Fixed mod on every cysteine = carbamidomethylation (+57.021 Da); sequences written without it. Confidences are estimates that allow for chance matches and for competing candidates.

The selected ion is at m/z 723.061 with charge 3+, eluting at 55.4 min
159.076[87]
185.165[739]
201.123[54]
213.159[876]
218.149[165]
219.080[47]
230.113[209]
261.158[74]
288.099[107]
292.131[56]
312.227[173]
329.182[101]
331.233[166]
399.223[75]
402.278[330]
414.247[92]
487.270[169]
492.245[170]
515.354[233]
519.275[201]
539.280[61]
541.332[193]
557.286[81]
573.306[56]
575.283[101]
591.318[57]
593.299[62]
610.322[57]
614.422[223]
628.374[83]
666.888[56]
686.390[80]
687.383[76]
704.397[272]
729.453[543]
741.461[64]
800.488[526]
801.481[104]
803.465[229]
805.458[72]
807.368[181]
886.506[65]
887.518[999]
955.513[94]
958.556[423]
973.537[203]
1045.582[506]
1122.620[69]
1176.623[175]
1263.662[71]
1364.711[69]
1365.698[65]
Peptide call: VLVTQYVTSMSASADVLALAK
Estimated probability: 99%
Formula: C96H163N23O31S
Cleavages seen: 16 of 20
Protein: Cytochrome b-c1 complex subunit Rieske, mitochondrial (NEZAVI_LOCUS2735, A0A9P0H3J4)
Location: 129-149
Protein's organism: Nezara viridula
Neutral mass: 2166.161 Da
What each peak is:
  887.518 y9
  213.159 b2
  185.165 a2
  729.453 y7
  800.488 y8
  1045.582 y11
  958.556 y10
  704.397 b6
  515.354 y5
  803.465 b7
  614.422 y6
  230.113 internal TQ
  973.537 b9-18
  541.332 b5
  1176.623 y12
  312.227 b3
  492.245 internal VTQY
  331.233 y3
  218.149 y2
  329.182 internal VTQ
  159.076 internal SA
  686.390 b6-18
  399.223 internal ADVL
  1263.662 y13
  1364.711 y14
  886.506 b8-18
  292.131 internal QY
  201.123 y2-17
  219.080 internal SM

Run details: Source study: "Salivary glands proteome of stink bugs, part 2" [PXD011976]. organism=Nezara viridula. The sample: material: salivary glands; sex and stage: mature female; extract: soluble protein extract, trypsin digest. The protease used was trypsin. Run on Q Exactive Plus.